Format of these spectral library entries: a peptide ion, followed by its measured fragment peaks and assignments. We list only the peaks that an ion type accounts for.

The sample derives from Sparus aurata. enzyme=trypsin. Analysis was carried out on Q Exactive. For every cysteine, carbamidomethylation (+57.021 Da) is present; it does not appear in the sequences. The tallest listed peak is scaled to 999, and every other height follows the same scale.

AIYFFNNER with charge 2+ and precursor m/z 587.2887
84.044/75 <immonium E-18>; 86.096/999 <immonium L/I>; 87.055/21 <immonium N>; 102.055/67 <immonium E>; 112.086/14 <immonium R-17>
120.080/161 <immonium F>; 136.075/293 <immonium Y>; 157.133/193 <a2>; 158.091/15 <y1-17>; 175.118/83 <y1>
185.127/75 <b2>; 348.189/23 <b3>; 532.243/39 <y4>; 679.311/106 <y5>; 826.378/86 <y6>
989.440/79 <y7>
Confidence in the match: 98%

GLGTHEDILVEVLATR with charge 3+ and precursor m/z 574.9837
143.117/123 <a2>; 158.092/140 <y1-17>; 171.112/110 <b2>; 175.118/532 <y1>; 200.139/240 <a3>
228.133/305 <b3>; 259.139/145 <y2-17>; 276.166/176 <y2>; 329.177/82 <b4>; 330.176/80 <y3-17>
347.202/665 <y3>; 460.286/851 <y4>; 559.354/719 <y5>; 670.387/95 <y6-18>; 688.396/999 <y6>
710.307/362 <b7>; 787.463/459 <y7>; 795.395/143 <a8>; 805.380/109 <b8-18>; 823.390/774 <b8>
908.480/77 <a9>; 936.474/696 <b9>; 1035.535/203 <b10>; 1164.586/144 <b11>
Confidence in the match: 99%